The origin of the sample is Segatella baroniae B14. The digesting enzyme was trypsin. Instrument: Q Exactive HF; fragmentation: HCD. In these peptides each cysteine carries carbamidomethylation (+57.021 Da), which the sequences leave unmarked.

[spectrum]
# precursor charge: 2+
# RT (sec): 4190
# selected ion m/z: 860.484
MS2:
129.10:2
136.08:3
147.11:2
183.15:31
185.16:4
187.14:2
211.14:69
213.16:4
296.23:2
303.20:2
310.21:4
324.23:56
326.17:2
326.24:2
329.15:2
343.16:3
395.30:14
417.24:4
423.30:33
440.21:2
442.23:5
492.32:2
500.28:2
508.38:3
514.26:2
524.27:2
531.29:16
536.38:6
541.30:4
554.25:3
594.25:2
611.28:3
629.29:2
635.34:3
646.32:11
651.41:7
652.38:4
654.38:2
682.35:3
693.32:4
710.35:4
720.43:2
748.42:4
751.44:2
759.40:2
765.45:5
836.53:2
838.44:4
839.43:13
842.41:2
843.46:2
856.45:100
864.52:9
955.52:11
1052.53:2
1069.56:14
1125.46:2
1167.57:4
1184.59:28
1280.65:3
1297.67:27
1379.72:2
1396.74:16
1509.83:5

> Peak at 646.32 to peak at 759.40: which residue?
Gap 113.08: leucine or isoleucine (L/I), residue mass 113.08.

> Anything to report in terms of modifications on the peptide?
None to report.

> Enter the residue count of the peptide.
Residue count: 16.

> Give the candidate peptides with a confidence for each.
PLIVIDNVPIDNNGVK
Estimated probability: 99%
Competing matches: n/a

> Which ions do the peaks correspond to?
y1-H2O 129.10; y1 147.11; a2 183.15; internal-IV-CO 185.16; b2 211.14; internal-IV 213.16; a3 296.23; y3 303.20; internal-VPI 310.21; b3 324.23; internal-PID 326.17; internal-LIV 326.24; internal-DNV 329.15; internal-IDN 343.16; a4 395.30; y4 417.24; b4 423.30; internal-PIDN 440.21; internal-VIDN 442.23; a5 508.38; y5-NH3 514.26; y5 531.29; b5 536.38; internal-PIDNN 554.25; internal-PIDNNG 611.28; y6-NH3 629.29; y6 646.32; b6 651.41; b7-NH3 748.42; y7 759.40; b7 765.45; y8-H2O 838.44; y8-NH3 839.43; y8 856.45; b8 864.52; y9 955.52; y10-NH3 1052.53; y10 1069.56; y11-NH3 1167.57; y11 1184.59; y12-NH3 1280.65; y12 1297.67; y13-NH3 1379.72; y13 1396.74; y14 1509.83

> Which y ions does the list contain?
y1, y3, y4, y5, y6, y7, y8, y9, y10, y11, y12, y13 and y14.